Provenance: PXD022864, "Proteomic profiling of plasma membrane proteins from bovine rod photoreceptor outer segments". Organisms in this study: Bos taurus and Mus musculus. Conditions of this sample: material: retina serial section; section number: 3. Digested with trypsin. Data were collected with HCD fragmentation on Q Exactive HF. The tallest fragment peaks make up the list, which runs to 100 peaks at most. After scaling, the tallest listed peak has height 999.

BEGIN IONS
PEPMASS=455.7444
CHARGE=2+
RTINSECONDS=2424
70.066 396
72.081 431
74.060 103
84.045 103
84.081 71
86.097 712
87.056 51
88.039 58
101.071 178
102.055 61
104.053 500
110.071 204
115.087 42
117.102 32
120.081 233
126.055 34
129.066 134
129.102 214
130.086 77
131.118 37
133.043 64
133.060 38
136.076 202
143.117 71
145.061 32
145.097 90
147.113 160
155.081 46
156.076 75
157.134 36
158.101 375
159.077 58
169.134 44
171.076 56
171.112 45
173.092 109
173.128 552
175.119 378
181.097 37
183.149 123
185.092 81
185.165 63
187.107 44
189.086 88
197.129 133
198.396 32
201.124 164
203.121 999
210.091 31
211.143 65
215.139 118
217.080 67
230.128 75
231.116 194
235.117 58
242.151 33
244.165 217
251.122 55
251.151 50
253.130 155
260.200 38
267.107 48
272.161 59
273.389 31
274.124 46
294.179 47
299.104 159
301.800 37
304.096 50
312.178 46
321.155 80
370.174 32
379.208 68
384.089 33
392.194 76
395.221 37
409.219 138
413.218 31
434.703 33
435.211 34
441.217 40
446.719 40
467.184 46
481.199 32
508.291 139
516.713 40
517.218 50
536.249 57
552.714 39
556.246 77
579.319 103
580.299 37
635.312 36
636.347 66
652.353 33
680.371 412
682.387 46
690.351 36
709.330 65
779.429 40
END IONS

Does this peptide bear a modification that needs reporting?
None to report.

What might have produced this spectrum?
MVTAVAYR - 99%

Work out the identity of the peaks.
y1 +R at 175.119, y3 +AY at 409.219, y4 +V at 508.291, y5 +A at 579.319, y6 +T at 680.371, b2 +MV at 231.116, y2-NH3 at 321.155, y3-NH3 at 392.194, a2 at 203.121, int AVA at 242.151, int VTA at 272.161, immonium V at 72.081, immonium T at 74.060, immonium M at 104.053, immonium Y at 136.076

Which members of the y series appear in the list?
y1, y3, y4, y5 and y6.

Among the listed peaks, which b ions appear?
b2.